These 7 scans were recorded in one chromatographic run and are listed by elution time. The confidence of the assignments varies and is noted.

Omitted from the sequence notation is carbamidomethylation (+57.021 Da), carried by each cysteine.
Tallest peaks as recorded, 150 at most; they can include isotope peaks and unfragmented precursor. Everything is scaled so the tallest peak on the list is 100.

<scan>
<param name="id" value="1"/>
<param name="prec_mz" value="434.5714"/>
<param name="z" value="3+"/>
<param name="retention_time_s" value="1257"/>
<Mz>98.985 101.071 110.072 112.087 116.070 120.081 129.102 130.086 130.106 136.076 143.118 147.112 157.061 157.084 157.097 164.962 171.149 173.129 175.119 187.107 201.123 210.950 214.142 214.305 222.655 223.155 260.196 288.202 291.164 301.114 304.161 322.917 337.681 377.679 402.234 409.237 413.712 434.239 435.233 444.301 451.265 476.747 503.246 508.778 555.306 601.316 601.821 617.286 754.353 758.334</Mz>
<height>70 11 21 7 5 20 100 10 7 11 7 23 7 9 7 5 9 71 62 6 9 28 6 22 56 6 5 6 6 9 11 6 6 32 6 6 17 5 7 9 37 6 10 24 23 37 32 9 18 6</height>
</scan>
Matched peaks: 175.12 [y1], 444.30 [y3], 222.66 [y3^2], 337.68 [y5^2], 451.27 [y7^2], 508.78 [y8^2], 601.32 [y10^2], 157.10 [b2], 214.14 [y3-17^2], 476.75 [b9-18^2], 129.10 [a2], 434.24 [prec^3], 301.11 [internal GQD], 101.07 [imm. Q], 112.09 [imm. R-17], 130.11 [a2 isotope], 223.16 [y3^2 isotope], 601.82 [y10^2 isotope]
Leading candidate: VGQDVKDDIRR picked at isotope +1 (high, 99%)
Formula: C53H93N19O19
Protein: Mitochondrial enolase superfamily member 1 (DPMN_091652, A0A9D4QZB0)
Residues whose order the peaks leave open: V5-K6, I9-R10

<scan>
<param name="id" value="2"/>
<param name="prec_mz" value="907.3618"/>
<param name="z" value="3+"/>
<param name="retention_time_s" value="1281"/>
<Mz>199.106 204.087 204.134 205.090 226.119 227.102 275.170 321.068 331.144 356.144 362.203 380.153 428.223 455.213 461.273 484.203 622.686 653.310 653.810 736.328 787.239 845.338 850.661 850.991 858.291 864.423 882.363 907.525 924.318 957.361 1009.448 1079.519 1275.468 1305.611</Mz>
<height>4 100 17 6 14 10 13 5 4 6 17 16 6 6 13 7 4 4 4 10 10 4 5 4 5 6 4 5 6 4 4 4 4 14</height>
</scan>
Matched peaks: 204.13 [y2], 275.17 [y3], 362.20 [y4], 461.27 [y5], 736.33 [y7], 864.42 [y8], 1079.52 [y10], 1305.61 [y12], 653.31 [y12^2], 331.14 [b3], 858.29 [b7], 957.36 [b8], 653.81 [y12^2 isotope]
Leading candidate: AVCCDDHVHCCPENTKCDVSAGK picked at isotope +1 (medium, 65%)

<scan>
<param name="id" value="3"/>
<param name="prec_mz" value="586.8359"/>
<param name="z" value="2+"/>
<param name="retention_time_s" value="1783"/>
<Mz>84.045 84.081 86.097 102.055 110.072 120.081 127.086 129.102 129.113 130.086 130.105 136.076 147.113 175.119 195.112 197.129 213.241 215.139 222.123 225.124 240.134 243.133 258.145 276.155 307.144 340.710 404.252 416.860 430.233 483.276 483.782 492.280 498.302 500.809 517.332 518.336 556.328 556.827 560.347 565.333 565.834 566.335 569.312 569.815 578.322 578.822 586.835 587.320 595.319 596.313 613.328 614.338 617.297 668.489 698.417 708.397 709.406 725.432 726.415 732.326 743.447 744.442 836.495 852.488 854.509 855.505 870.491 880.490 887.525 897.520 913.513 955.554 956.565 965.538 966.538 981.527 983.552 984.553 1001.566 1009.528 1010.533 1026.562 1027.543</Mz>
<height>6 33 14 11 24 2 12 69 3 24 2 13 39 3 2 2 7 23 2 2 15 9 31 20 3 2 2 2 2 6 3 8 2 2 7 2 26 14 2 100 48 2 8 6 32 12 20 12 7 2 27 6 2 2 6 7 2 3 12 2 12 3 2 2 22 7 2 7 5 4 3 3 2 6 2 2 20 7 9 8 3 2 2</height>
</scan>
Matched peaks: 147.11 [y1], 276.16 [y2], 560.35 [y4], 243.13 [b2], 498.30 [b4], 613.33 [b5], 726.42 [b6], 897.52 [b7], 1026.56 [b8], 129.10 [y1-18], 130.09 [y1-17], 258.15 [y2-18], 430.23 [y3-17], 913.51 [y7-17], 225.12 [b2-18], 595.32 [b5-18], 596.31 [b5-17], 708.40 [b6-18], 880.49 [b7-17], 1009.53 [b8-17], 102.06 [a1], 215.14 [a2], 698.42 [a6], 578.32 [prec-17^2], 586.84 [prec^2], 84.05 [imm. E-18], 84.08 [imm. K-17], 86.10 [imm. L/I], 129.11 [imm. R], 130.11 [y1-18 isotope], 578.82 [prec-17^2 isotope], 709.41 [b6-18 isotope], 1010.53 [b8-17 isotope]
Leading candidate: EIVRDIK(carb)EK (fairly high, 90%)
Formula: C50H89N15O17
Residues whose order the peaks leave open: E1-I2, V3-R4

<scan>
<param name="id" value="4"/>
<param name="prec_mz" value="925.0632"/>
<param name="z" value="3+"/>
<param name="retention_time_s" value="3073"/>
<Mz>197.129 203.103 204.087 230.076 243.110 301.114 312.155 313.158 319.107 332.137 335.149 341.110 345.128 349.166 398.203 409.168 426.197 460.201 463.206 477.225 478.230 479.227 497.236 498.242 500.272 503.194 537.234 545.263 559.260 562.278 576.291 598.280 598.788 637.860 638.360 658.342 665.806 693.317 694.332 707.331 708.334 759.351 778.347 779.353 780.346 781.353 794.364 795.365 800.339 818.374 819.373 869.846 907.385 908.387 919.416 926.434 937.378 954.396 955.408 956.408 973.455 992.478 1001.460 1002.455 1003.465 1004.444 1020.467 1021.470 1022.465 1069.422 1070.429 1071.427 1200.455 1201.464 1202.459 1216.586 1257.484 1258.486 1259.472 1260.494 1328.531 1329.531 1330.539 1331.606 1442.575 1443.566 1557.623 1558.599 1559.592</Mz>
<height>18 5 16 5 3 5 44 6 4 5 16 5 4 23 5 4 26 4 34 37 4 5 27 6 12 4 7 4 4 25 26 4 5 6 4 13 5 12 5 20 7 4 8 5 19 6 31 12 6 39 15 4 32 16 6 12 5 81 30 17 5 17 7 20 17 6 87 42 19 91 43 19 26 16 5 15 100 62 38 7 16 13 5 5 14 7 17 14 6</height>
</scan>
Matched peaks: 349.17 [y2], 477.23 [y3], 576.29 [y4], 707.33 [y5], 794.36 [y6], 954.40 [y7], 1069.42 [y8], 1200.46 [y9], 1257.48 [y10], 1328.53 [y11], 1442.58 [y12], 203.10 [b2], 778.35 [b7], 907.39 [b8], 1020.47 [b9], 559.26 [b10^2], 1216.59 [b11], 1331.61 [b12], 332.14 [y2-17], 460.20 [y3-17], 937.38 [y7-17], 345.13 [b3-18], 503.19 [b5-18], 1002.46 [b9-18], 992.48 [a9], 197.13 [internal PV], 230.08 [internal DN], 243.11 [internal NAG], 301.11 [internal DNA], 312.16 [internal PVD], 319.11 [internal TCG], 426.20 [internal PVDN], 497.24 [internal PVDNA], 500.27 [internal KEEI], 313.16 [internal PVD isotope], 478.23 [y3 isotope], 498.24 [internal PVDNA isotope], 708.33 [y5 isotope], 779.35 [b7 isotope], 795.37 [y6 isotope], 908.39 [b8 isotope], 955.41 [y7 isotope], 956.41 [y7 2nd isotope], 1003.47 [b9-18 isotope], 1021.47 [b9 isotope], 1022.47 [b9 2nd isotope], 1070.43 [y8 isotope], 1071.43 [y8 2nd isotope], 1201.46 [y9 isotope], 1202.46 [y9 2nd isotope], 1258.49 [y10 isotope], 1329.53 [y11 isotope], 1330.54 [y11 2nd isotope], 1443.57 [y12 isotope]
Leading candidate: TTCGTKEEIPVDNAGMDCSMVQCR(me) (fairly high, 90%)
Formula: C108H181N33O42S5
Protein: Alpha-2-macroglobulin (DPMN_107739, A0A9D4K7I7)
Residues whose order the peaks leave open: C3-E7, C23-R24

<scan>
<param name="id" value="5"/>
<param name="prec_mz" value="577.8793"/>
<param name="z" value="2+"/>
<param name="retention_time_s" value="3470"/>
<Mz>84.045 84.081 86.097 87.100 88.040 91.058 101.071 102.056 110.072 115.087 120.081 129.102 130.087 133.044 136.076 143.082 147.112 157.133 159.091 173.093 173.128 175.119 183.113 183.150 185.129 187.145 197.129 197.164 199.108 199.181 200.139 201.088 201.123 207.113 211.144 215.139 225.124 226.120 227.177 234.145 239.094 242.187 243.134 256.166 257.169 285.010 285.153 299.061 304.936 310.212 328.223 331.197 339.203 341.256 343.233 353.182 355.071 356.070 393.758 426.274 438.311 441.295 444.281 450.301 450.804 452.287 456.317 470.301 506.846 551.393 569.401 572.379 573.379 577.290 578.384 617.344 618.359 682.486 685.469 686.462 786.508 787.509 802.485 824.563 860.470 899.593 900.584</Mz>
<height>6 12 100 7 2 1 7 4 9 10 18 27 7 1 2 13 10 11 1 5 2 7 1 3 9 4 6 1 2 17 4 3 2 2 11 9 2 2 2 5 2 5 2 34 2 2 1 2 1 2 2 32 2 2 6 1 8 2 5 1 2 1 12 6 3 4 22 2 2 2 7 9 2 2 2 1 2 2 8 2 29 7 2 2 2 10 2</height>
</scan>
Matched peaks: 147.11 [y1], 234.15 [y2], 331.20 [y3], 444.28 [y4], 685.47 [y6], 343.23 [y6^2], 786.51 [y7], 393.76 [y7^2], 899.59 [y8], 450.30 [y8^2], 506.85 [y9^2], 143.08 [b2], 256.17 [b3], 470.30 [b5], 824.56 [b8], 129.10 [y1-18], 130.09 [y1-17], 426.27 [y4-18], 441.30 [y8-18^2], 452.29 [b5-18], 115.09 [a2], 157.13 [internal AL-28], 173.13 [internal TV-28], 183.11 [internal TV-18], 183.15 [internal LP-28], 185.13 [internal AL], 187.15 [internal IT-28], 197.13 [internal IT-18], 199.18 [internal LI-28], 201.12 [internal TV], 211.14 [internal LP], 215.14 [internal IT], 227.18 [internal LI], 242.19 [internal VK(me)], 310.21 [internal LIT-18], 328.22 [internal LIT], 456.32 [internal ITVK(me)], 84.08 [imm. K-17], 86.10 [imm. L/I], 87.10 [imm. L/I isotope], 257.17 [b3 isotope], 450.80 [y8^2 isotope], 787.51 [y7 isotope]
Leading candidate: AALITVK(me)LPSK (low, 55%)

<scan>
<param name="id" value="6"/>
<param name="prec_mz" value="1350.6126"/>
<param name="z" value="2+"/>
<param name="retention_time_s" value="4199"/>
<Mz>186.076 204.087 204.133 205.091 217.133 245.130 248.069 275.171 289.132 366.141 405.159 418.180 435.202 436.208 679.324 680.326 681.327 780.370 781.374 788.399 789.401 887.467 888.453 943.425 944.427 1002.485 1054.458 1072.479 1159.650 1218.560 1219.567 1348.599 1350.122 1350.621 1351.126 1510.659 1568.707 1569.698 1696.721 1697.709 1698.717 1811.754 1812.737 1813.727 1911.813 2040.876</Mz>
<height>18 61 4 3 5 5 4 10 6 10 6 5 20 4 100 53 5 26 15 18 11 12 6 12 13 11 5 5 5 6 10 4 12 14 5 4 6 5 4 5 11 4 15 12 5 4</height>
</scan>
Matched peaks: 204.13 [y2], 275.17 [y3], 435.20 [y4], 679.32 [y6], 780.37 [y7], 943.43 [y8], 1218.56 [y10], 1510.66 [y12], 1696.72 [y14], 1811.75 [y15], 788.40 [b7], 887.47 [b8], 1002.49 [b9], 418.18 [y4-17], 1054.46 [y9-17], 217.13 [internal PF-28], 245.13 [internal PF], 248.07 [internal SC], 289.13 [internal CK], 405.16 [internal PFC], 436.21 [y4 isotope], 680.33 [y6 isotope], 681.33 [y6 2nd isotope], 781.37 [y7 isotope], 789.40 [b7 isotope], 944.43 [y8 isotope], 1219.57 [y10 isotope]
Leading candidate: VALSCKEVDEGYEFQYTPFCAGK picked at isotope +2 (medium, 65%); alternatively VALSCKEVDEGYEFQ(deam)YTPFCAGK picked at isotope +1 (very low, 30%)
The 1 Da shift has two readings: isotope or deamidation.
Protein: Filamin-A (DPMN_032751, A0A9D4RKE0)

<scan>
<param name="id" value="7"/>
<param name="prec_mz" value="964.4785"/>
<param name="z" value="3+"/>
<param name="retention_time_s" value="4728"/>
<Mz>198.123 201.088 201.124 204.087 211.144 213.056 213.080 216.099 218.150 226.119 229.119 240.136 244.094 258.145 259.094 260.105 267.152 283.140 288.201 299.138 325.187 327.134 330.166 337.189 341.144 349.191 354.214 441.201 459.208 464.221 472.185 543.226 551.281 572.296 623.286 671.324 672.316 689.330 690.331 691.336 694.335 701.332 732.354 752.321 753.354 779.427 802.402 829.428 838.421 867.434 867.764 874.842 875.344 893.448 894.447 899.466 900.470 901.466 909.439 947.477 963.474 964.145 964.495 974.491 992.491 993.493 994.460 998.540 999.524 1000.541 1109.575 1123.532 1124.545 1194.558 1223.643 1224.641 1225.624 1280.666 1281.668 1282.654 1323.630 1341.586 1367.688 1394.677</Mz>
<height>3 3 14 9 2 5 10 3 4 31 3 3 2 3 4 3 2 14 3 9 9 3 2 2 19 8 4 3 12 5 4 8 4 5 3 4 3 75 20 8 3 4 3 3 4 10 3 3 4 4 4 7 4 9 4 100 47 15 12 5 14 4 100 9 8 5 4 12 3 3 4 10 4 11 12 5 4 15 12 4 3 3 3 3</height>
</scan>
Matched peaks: 218.15 [y2], 349.19 [y3], 464.22 [y4], 689.33 [y6], 802.40 [y7], 899.47 [y8], 998.54 [y9], 1223.64 [y11], 1280.67 [y12], 201.12 [b2], 330.17 [b3], 459.21 [b4], 572.30 [b5], 701.33 [b6], 829.43 [b7], 992.49 [b8], 1123.53 [b9], 1194.56 [b10], 1323.63 [b11], 1394.68 [b12], 671.32 [y6-18], 672.32 [y6-17], 1109.58 [y10-17], 441.20 [b4-18], 974.49 [b8-18], 732.35 [b13-18^2], 964.50 [a8], 198.12 [internal PQ-28], 201.09 [internal AE], 211.14 [internal PL], 216.10 [internal SQ], 226.12 [internal PQ], 229.12 [internal VE], 240.14 [internal EK-18], 244.09 [internal QD], 258.15 [internal EK], 259.09 [internal EE], 283.14 [internal QGP], 325.19 [internal PQV], 341.14 [internal PQD], 472.19 [internal PQDM], 543.23 [internal PQDMA], 551.28 [internal PLPQD], 690.33 [y6 isotope], 691.34 [y6 2nd isotope], 900.47 [y8 isotope], 901.47 [y8 2nd isotope], 993.49 [b8 isotope], 1124.55 [b9 isotope], 1224.64 [y11 isotope], 1281.67 [y12 isotope]
Leading candidate: TVEEIEKYMAEASQGPQVPLPQDMAK picked at isotope +2 (high, 99%)
Formula: C125H201N31O43S2
Protein: Xaa-Pro dipeptidase (DPMN_175637, A0A9D4IG83)
Residues whose order the peaks leave open: T1-V2, S13-Q14, P16-Q17, P21-Q22, A25-K26

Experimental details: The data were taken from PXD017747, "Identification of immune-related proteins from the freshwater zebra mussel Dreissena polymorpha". Sample source (organism): Dreissena polymorpha. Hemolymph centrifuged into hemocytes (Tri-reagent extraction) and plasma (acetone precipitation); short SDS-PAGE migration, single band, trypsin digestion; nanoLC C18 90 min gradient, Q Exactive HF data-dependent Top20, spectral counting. The digesting enzyme was trypsin. The spectra were recorded on Q Exactive HF.